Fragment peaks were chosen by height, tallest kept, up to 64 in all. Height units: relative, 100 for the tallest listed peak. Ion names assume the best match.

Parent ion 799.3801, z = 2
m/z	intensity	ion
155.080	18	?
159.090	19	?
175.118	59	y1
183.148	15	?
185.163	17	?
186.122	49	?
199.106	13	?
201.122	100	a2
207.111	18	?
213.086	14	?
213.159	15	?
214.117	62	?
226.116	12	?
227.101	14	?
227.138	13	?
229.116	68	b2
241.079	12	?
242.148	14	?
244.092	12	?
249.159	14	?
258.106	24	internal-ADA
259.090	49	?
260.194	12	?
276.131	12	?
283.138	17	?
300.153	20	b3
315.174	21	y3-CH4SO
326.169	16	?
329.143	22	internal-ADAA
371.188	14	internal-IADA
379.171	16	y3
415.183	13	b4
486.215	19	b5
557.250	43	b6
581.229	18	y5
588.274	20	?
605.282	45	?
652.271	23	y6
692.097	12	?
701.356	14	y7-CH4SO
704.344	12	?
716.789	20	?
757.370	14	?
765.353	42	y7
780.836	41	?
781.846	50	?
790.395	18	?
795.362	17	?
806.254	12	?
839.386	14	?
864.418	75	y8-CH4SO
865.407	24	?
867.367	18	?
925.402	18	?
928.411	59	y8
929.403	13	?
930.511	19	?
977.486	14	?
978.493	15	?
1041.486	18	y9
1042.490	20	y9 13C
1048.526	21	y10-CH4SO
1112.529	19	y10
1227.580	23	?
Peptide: DIADAAIYLASDM[Oxidation]GR
Conf.: 99%
Modifications: oxidation on M13
Molecular formula: C67H108N18O25S
Calculated monoisotopic mass: 1596.7454 Da
Explained intensity: 46%
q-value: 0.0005
Precursor neutral mass: 1596.746 Da
Order not fixed by the main ion series: D1-I2, S11-D12, M13-G14

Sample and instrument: The protease here was trypsin. Instrument: Q Exactive; fragmentation: HCD.